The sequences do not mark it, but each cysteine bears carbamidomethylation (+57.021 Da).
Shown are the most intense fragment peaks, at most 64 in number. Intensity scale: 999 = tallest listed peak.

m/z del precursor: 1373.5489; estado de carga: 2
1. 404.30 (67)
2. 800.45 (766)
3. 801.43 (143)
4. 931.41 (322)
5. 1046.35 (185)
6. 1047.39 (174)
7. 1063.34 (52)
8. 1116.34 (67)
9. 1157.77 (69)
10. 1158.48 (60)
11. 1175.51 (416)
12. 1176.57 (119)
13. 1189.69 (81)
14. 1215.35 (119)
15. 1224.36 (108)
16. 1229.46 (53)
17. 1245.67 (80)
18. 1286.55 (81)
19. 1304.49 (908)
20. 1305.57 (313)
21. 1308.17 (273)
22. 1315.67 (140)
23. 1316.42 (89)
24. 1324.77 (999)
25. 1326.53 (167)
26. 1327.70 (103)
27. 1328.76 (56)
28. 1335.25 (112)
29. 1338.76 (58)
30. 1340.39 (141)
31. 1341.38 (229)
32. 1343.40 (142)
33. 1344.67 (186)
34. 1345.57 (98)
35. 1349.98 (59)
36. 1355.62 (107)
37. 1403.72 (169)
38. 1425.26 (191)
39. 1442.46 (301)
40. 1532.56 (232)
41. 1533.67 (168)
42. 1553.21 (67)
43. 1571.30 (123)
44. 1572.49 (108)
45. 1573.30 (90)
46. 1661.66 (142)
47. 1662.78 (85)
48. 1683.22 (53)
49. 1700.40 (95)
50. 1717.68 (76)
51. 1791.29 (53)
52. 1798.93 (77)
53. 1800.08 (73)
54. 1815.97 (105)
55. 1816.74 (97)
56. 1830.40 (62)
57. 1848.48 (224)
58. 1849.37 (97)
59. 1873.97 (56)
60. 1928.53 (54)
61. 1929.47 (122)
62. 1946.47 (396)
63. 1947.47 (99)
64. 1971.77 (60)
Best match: NSSVEEET[+79.9663]EEEVEEDMPWIQEK 55% / NSS[+79.9663]VEEETEEEVEEDMPWIQEK 25% / NS[+79.9663]SVEEETEEEVEEDMPWIQEK 15%
Same sequence; the site is what is uncertain.
Measured neutral mass: 2745.083 Da
Matched peaks (best match):
| m/z | ion |
|---|---|
| 404.30 | y3 |
| 800.45 | y6 |
| 801.43 | y6 iso1 |
| 931.41 | y7 |
| 1046.35 | y8 |
| 1116.34 | b10-H3PO4 |
| 1158.48 | y9-NH3 |
| 1175.51 | y9 |
| 1176.57 | y9 iso1 |
| 1229.46 | y19++ |
| 1245.67 | b11-H3PO4 |
| 1286.55 | y10-H2O |
| 1304.49 | y10 |
| 1305.57 | y10 iso1 |
| 1324.77 | precursor-H3PO4++ |
| 1343.40 | b11 |
| 1344.67 | b12-H3PO4 |
| 1345.57 | b12-H3PO4 iso1 |
| 1403.72 | y11 |
| 1442.46 | b12 |
| 1532.56 | y12 |
| 1533.67 | y12 iso1 |
| 1571.30 | b13 |
| 1572.49 | b13 iso1 |
| 1661.66 | y13 |
| 1662.78 | y13 iso1 |
| 1700.40 | b14 |
| 1717.68 | b15-H3PO4 |
| 1848.48 | b16-H3PO4 |
| 1849.37 | b16-H3PO4 iso1 |
| 1873.97 | y15-H3PO4 |
| 1928.53 | b16-H2O |
| 1929.47 | b16-NH3 |
| 1946.47 | b16 |
| 1947.47 | b16 iso1 |
| 1971.77 | y15 |

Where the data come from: Sample origin: Arabidopsis thaliana. Conditions of this sample: material: guard cell protoplasts; extract: phosphopeptide enrichment (HAMMOC titania). Protease for the digest: trypsin. MS/MS acquired on LTQ Orbitrap. Fragment tolerance: 0.5 m/z.